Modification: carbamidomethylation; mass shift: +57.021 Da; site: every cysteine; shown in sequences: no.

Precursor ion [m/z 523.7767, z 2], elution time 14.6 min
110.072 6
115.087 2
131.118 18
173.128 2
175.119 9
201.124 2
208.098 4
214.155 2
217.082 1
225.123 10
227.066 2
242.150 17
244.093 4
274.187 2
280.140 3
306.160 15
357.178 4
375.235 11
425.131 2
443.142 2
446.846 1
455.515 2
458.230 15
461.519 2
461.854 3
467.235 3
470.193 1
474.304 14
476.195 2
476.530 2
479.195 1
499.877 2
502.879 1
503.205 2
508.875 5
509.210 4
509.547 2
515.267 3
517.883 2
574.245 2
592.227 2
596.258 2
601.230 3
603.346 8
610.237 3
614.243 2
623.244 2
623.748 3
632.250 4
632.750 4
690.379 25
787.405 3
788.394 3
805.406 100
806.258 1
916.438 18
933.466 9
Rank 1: LQDSEVTVR [99%]
Elemental formula: C43H75N13O17
Calculated mass: 1045.5404 Da
Explained intensity: 68%
Organism: Homo sapiens
Neutral mass: 1045.539 Da
Order taken from the database: none
What each peak is:
ion	m/z
VT-28 internal	173.128
y1	175.119
VT internal	201.124
a2	214.155
SE internal	217.082
b2-17	225.123
b2	242.150
QD internal	244.093
y2	274.187
b3	357.178
y3	375.235
y8-18^2+	458.230
y8^2+	467.235
y4	474.304
parent-17^2+	515.267
y5	603.346
y6	690.379
y7	805.406
y8-17	916.438
y8	933.466

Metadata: Species of origin: Homo sapiens. Ion dissociation was performed by HCD.